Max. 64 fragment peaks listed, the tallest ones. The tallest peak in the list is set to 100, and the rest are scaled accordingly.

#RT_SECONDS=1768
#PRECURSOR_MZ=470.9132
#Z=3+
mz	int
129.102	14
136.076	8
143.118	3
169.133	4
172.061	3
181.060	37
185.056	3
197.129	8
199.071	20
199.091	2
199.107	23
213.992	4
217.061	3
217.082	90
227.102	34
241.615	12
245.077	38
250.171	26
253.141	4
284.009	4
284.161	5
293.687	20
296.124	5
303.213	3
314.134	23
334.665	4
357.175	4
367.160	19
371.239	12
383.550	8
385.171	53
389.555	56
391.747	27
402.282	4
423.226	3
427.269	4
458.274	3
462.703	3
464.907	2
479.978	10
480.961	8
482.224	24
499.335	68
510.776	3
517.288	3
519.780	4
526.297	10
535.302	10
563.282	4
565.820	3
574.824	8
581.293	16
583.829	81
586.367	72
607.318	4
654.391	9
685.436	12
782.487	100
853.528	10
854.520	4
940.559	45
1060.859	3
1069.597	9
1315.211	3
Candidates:
- DEPESAPVSPVRK (confidence 0.99)
Modifications: none; Calculated monoisotopic mass: 1409.7151 Da; Explained intensity: 80%; Cleavages seen: 10 of 12; From protein: Uncharacterized protein C3orf20 (C3orf20, Q8ND61); Protein positions: 622-634; Observed mass: 1409.718 Da
Ion assignments:
  129.10 y1-H2O
  169.13 int. PV-CO
  197.13 int. PV
  199.11 int. EP-CO
  217.08 a2
  227.10 int. EP
  245.08 b2
  250.17 y4(2+)
  284.16 int. PVS
  293.69 y5(2+)
  303.21 y2
  314.13 a3
  385.17 int. PESA
  389.56 y11(3+)
  391.75 y7(2+)
  402.28 y3
  427.27 y8(2+)
  464.91 precursor-H2O(3+)
  482.22 int. PESAP
  499.34 y4
  526.30 y10-H2O(2+)
  535.30 y10(2+)
  574.82 y11-H2O(2+)
  581.29 int. PESAPV
  583.83 y11(2+)
  586.37 y5
  685.44 y6
  782.49 y7
  853.53 y8
  940.56 y9
  1069.60 y10

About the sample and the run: Organism: Homo sapiens. Cleavage enzyme: trypsin. Precursor fragmentation: HCD.